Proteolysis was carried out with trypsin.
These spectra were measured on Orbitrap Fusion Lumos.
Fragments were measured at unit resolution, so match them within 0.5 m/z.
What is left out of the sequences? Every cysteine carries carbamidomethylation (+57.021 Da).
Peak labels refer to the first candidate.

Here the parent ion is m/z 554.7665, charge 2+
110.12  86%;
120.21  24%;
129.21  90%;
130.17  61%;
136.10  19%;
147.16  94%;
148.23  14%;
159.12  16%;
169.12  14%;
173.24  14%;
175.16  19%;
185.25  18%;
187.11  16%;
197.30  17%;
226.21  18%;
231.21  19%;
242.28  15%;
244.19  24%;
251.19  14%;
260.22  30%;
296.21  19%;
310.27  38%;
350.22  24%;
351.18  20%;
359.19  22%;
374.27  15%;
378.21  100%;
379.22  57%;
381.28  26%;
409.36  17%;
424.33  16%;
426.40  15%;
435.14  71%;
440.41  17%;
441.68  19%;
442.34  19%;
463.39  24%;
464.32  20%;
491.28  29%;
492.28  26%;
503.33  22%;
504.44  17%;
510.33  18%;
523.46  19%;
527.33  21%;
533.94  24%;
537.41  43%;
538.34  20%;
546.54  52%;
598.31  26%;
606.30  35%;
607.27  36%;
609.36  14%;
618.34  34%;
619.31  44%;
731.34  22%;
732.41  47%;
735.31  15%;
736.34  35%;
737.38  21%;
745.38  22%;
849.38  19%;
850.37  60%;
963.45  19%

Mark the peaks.
- y1, 147.16
- y2, 260.22
- y3, 374.27
- y4, 503.33
- y5, 618.34
- y6, 731.34
- b3, 378.21
- b4, 491.28
- b5, 606.30
- b6, 735.31
- b7, 849.38
- y1-H2O, 129.21
- y2-H2O, 242.28
- a3, 350.22
- immonium H, 110.12

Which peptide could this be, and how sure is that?
(-17.03)-QEHLDENLK (99%)

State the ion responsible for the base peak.
mz=378.21; ion=b3; description=the first 3 residues (QEH), charge 1+